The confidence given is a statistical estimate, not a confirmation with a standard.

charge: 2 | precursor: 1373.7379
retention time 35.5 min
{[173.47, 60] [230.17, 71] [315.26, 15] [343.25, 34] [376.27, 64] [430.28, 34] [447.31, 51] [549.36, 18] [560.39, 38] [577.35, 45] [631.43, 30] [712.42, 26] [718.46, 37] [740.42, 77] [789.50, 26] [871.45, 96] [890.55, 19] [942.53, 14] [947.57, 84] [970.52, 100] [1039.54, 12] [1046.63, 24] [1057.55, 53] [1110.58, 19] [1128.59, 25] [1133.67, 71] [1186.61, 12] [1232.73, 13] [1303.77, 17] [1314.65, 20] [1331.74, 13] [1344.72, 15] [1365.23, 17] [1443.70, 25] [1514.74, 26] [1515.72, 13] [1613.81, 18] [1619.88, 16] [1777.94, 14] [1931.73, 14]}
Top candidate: [TMT6plex]-LSFYMVSAGEEAVSVGTASALAK[TMT6plex] [99%]
Calculated monoisotopic mass: 2745.4665 Da | Error: -1.9 ppm | Cleavages seen: 21 of 22 | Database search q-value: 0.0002 | From protein: 2-oxoisovalerate dehydrogenase subunit alpha (CTHT_0043530, G0S8V2) | Taxon: Chaetomium thermophilum | Precursor neutral mass: 2745.461 Da | Stretches of unproven order: G9-E10
Peak annotations: 970.52 -> b6+; 871.45 -> b5+; 947.57 -> y8+; 740.42 -> b4+; 230.17 -> intact tag; 1133.67 -> y10+; 376.27 -> y1+; 1057.55 -> b7+; 447.31 -> y2+; 577.35 -> b3+; 560.39 -> y3+; 718.46 -> y5+; 430.28 -> b2+; 343.25 -> b1+; 631.43 -> y4+; 789.50 -> y6+; 1514.74 -> b12+; 712.42 -> a4+; 1128.59 -> b8+; 1443.70 -> b11+; 1046.63 -> y9+; 1314.65 -> b10+; 1110.58 -> b8-H2O+; 890.55 -> y7+; 1613.81 -> b13+; 549.36 -> a3+; 1303.77 -> y12+; 1365.23 -> parent-NH3++; 315.26 -> a1+; 942.53 -> a6+; 1232.73 -> y11+; 1039.54 -> b7-H2O+

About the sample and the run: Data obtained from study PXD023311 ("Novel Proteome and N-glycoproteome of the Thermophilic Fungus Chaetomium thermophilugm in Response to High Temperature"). Taxon: Thermochaetoides thermophila. Sample details: strain: CGMCC 3.17990; material: mycelium; medium: CCM medium; time: 3 days growth; temperature: 30, 50 and 55 °C mixed in one TMT set; fraction: 14. The proteins were cleaved with trypsin. Fragment spectra were generated by HCD and measured on Q Exactive Plus.